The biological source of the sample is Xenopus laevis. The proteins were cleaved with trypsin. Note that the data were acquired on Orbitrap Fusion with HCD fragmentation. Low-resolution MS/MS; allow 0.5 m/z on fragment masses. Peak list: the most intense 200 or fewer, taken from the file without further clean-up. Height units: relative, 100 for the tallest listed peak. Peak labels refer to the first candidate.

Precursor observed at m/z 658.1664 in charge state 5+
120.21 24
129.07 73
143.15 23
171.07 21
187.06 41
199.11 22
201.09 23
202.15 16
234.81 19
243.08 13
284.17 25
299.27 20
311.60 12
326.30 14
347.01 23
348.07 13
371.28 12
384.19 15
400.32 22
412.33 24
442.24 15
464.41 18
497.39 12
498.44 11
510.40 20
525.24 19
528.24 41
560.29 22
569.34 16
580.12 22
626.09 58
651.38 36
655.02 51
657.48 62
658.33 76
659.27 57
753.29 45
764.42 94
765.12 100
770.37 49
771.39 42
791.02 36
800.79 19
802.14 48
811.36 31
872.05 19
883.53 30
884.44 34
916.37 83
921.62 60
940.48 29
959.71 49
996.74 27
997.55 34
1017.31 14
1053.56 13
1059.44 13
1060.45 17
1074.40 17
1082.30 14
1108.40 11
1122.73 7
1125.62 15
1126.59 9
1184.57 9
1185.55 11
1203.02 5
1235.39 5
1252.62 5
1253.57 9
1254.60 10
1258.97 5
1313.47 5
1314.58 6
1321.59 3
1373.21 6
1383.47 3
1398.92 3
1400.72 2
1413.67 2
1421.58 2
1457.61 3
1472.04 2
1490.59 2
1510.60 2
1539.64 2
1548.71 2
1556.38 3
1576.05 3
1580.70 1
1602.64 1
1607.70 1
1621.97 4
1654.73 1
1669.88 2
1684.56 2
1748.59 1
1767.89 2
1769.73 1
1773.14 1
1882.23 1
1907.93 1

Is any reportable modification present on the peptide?
No, none to report.

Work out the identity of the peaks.
400.32 [y3 +RPK] | 528.24 [y4 +Q] | 770.37 [y6 +NQ] | 883.53 [y7 +I] | 442.24 [y7 2+] | 996.74 [y8 +I] | 1125.62 [y9 +E] | 1253.57 [y10 +Q] | 1576.05 [y13 +ANH] | 921.62 [y23 3+] | 1053.56 [y27 3+] | 299.27 [b3 +KGI] | 412.33 [b4 +I] | 525.24 [b5 +I] | 311.60 [b6 2+ +P] | 569.34 [b10 2+] | 626.09 [b11 2+ +L] | 1017.31 [b18 2+] | 764.42 [b20 3+ +QE] | 1203.02 [b21 2+ +I] | 802.14 [b21 3+] | 129.07 [y1-H2O] | 791.02 [b14-H2O 2+] | 384.19 [a4] | 497.39 [a5] | 753.29 [y12 2+ or y6-NH3] | 940.48 [b17-NH3 2+ or b17-H2O 2+] | 120.21 [imm F] | 1126.59 [y9 isotope]

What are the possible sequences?
KGIIIPERETLFNSLANHQEIINQQRPK, almost certain

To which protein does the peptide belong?
Nuclear pore complex protein Nup214 (nup214.L, Q9PVZ2), residues 851 to 878; number of other genes with the same peptide: 1.

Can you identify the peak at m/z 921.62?
m/z 921.62, ion y23 3+, the last 23 residues (PERETLFNSLANHQEIINQQRPK), charge 3+.

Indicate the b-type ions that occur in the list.
b3, b4, b5, b6, b10, b11, b18, b20 and b21.